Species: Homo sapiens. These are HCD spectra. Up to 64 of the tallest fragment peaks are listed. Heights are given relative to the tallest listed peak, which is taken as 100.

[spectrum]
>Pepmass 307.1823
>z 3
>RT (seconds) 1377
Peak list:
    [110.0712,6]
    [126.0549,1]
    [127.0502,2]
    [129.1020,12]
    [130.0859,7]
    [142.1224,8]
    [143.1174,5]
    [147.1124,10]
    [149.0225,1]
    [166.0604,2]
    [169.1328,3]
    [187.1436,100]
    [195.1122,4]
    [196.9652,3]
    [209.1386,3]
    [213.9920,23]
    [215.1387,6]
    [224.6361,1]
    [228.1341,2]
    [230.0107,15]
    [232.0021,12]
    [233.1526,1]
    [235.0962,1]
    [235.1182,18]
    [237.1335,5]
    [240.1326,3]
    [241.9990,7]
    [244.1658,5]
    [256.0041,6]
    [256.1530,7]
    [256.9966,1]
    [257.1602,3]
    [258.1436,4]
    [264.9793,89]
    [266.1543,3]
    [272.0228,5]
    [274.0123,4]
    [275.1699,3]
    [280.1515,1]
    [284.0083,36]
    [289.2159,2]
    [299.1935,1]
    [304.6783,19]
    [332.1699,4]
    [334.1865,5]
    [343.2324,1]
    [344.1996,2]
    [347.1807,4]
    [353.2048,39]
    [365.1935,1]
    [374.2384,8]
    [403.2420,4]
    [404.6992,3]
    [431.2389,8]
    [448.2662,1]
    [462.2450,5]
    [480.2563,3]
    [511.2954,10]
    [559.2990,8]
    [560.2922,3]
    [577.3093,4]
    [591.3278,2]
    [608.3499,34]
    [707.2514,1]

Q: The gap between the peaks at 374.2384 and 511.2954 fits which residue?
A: They sit 137.0570 apart, and that matches histidine (H) (residue mass 137.0589).

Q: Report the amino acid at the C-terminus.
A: That is lysine (K).

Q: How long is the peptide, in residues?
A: 8 residues in total.

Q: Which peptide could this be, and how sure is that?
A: TIPPHVQK
Confidence: 0.99

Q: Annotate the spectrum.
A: 110.0712 [immonium H], 129.1020 [y1-H2O], 130.0859 [y1-NH3], 147.1124 [y1], 187.1436 [a2], 195.1122 [PP internal], 209.1386 [HV-CO internal], 215.1387 [b2], 228.1341 [VQ internal], 235.1182 [PH internal], 237.1335 [HV internal], 256.1530 [y4²⁺], 257.1602 [y2-H2O], 258.1436 [y2-NH3], 275.1699 [y2], 304.6783 [y5²⁺], 332.1699 [PPH internal], 334.1865 [PHV internal], 353.2048 [y6²⁺], 365.1935 [HVQ internal], 374.2384 [y3], 431.2389 [PPHV internal], 462.2450 [PHVQ internal], 511.2954 [y4], 559.2990 [PPHVQ internal], 591.3278 [y5-NH3], 608.3499 [y5]

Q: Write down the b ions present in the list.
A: b2.

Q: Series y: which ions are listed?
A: y1, y2, y3, y4, y5 and y6.

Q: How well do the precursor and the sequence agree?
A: Error in ppm: -3.9 (calculated m/z 307.1835).